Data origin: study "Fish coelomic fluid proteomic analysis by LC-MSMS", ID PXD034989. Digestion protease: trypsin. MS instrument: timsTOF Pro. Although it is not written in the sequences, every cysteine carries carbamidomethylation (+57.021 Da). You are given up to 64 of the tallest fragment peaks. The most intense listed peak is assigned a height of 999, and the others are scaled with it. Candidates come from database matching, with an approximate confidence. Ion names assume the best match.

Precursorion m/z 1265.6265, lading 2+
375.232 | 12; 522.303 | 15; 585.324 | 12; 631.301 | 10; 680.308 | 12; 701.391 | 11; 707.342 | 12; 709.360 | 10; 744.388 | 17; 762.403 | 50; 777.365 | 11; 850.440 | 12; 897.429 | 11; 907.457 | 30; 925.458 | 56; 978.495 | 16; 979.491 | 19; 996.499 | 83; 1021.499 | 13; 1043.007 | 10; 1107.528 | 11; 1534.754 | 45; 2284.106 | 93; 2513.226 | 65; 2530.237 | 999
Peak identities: y(3) = 375.23 | y(4) = 522.30 | b(6)-H2O = 631.30 | b(7)-H2O = 744.39 | b(7) = 762.40 | b(8)-H2O = 907.46 | b(8) = 925.46 | b(9)-H2O = 978.50 | b(9)-H2O isotope = 979.49 | b(9) = 996.50 | y(9)-NH3 = 1021.50 | y(14) = 1534.75 | y(21) = 2284.11 | parent = 2530.24
Match: FVSISDLYAPNDLGSDSQVFISR
Match probability: 0.90
Precursor mass error: -0.1 ppm | Cleavages seen: 6 of 22 | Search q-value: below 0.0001 | Precursor neutral mass: 2529.238 Da | Order not fixed by the main ion series: F1-V2, S3-L7, P10-V19, I21-R23